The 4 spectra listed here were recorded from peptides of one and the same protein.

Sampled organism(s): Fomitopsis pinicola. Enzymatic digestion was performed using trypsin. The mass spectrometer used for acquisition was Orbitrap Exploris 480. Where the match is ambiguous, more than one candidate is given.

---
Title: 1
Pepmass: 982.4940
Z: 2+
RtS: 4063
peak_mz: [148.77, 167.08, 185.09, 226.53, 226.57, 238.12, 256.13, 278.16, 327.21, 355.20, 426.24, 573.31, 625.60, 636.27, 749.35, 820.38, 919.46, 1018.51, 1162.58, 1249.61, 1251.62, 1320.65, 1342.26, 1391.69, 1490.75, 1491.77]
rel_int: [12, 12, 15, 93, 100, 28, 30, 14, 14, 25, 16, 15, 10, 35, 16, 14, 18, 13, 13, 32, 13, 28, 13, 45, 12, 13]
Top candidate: FAPSAVAASGSVVAIGGEDMK, probability 99%
Annotation: 278.16 = y(2)+, 636.27 = y(6)+, 749.35 = y(7)+, 820.38 = y(8)+, 919.46 = y(9)+, 1162.58 = y(12)+, 1249.61 = y(13)+, 1320.65 = y(14)+, 1391.69 = y(15)+, 1490.75 = y(16)+, 573.31 = b(6)+, 238.12 = APS-H2O internal, 256.13 = APS internal, 355.20 = PSAV internal, 426.24 = PSAVA internal

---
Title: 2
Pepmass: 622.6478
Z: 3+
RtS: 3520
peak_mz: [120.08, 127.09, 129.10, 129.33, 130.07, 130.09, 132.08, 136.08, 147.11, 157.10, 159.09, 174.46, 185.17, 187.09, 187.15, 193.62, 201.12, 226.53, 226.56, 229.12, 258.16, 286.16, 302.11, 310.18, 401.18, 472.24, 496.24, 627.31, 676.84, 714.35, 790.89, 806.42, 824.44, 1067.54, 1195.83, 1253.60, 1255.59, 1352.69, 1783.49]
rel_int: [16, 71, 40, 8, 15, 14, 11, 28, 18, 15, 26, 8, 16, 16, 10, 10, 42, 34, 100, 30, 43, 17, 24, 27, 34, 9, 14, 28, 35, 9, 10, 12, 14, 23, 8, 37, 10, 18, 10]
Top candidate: VWDIVGEDQSLKGEYK, probability 99%
Annotation: 147.11 = y(1)+, 310.18 = y(2)+, 496.24 = y(4)+, 824.44 = y(7)+, 1067.54 = y(9)+, 1253.60 = y(11)+, 627.31 = y(11)++, 1352.69 = y(12)+, 676.84 = y(12)++, 790.89 = y(14)++, 286.16 = b(2)+, 401.18 = b(3)+, 129.10 = y(1)-H2O+, 130.09 = y(1)-NH3+, 258.16 = a(2)+, 157.10 = VG internal, 201.12 = SL internal, 229.12 = DI internal, 302.11 = WD internal, 136.08 = imm(Y), 159.09 = imm(W)

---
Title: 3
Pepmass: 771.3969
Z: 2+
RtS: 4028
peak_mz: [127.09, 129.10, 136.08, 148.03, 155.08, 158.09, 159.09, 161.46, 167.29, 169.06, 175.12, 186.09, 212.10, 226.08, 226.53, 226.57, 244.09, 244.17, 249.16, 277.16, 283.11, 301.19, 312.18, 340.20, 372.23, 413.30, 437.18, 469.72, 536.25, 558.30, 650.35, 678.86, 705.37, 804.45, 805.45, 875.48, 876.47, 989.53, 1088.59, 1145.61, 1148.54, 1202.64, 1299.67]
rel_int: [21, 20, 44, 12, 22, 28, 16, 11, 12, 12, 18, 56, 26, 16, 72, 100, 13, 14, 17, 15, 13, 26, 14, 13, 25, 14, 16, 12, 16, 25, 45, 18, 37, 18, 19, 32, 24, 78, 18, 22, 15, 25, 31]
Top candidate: NAGPGGVNAVFWAGPK, probability 99%
Annotation: 244.17 = y(2)+, 301.19 = y(3)+, 372.23 = y(4)+, 558.30 = y(5)+, 705.37 = y(6)+, 804.45 = y(7)+, 875.48 = y(8)+, 989.53 = y(9)+, 1088.59 = y(10)+, 1145.61 = y(11)+, 1202.64 = y(12)+, 1299.67 = y(13)+, 650.35 = y(13)++, 678.86 = y(14)++, 186.09 = b(2)+, 129.10 = y(1)-H2O+, 169.06 = b(2)-NH3+, 226.08 = b(3)-NH3+, 437.18 = b(6)-NH3+, 536.25 = b(7)-NH3+, 158.09 = a(2)+, 127.09 = GP-CO internal, 155.08 = GP internal, 212.10 = GPG internal, 159.09 = imm(W)

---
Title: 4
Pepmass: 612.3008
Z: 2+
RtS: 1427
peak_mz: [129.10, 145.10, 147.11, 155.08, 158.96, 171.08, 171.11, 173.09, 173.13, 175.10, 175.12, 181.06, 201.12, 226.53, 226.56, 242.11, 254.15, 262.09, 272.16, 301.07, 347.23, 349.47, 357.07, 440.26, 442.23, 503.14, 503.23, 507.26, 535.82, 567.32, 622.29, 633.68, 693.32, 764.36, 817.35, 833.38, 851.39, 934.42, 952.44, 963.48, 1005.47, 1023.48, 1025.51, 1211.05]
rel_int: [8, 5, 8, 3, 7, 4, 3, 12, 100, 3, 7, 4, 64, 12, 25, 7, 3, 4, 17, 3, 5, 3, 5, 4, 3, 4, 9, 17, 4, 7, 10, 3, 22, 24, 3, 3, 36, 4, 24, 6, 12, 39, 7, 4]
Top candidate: SLATSAADC[Carbamidomethyl]TVK, probability 99%
Annotation: 147.11 = y(1)+, 347.23 = y(3)+, 507.26 = y(4)+, 622.29 = y(5)+, 693.32 = y(6)+, 764.36 = y(7)+, 851.39 = y(8)+, 952.44 = y(9)+, 1023.48 = y(10)+, 201.12 = b(2)+, 272.16 = b(3)+, 129.10 = y(1)-H2O+, 833.38 = y(8)-H2O+, 934.42 = y(9)-H2O+, 1005.47 = y(10)-H2O+, 503.23 = y(10)-H2O++, 254.15 = b(3)-H2O+, 442.23 = b(5)-H2O+, 173.13 = a(2)+, 145.10 = AT-CO internal, 155.08 = AT-H2O internal, 173.09 = AT internal, 262.09 = C[Carbamidomethyl]T internal

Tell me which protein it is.
Anaphase-promoting complex subunit 4-like WD40 domain-containing protein (FOMPIDRAFT_1023695, S8FGL1, Fomitopsis schrenkii).

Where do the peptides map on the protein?
VWDIVGEDQSLKGEYK (82-97), SLATSAADCTVK (245-256), FAPSAVAASGSVVAIGGEDMK (438-458), NAGPGGVNAVFWAGPK (562-577).

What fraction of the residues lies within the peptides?
They cover 65 of 597 residues (11%).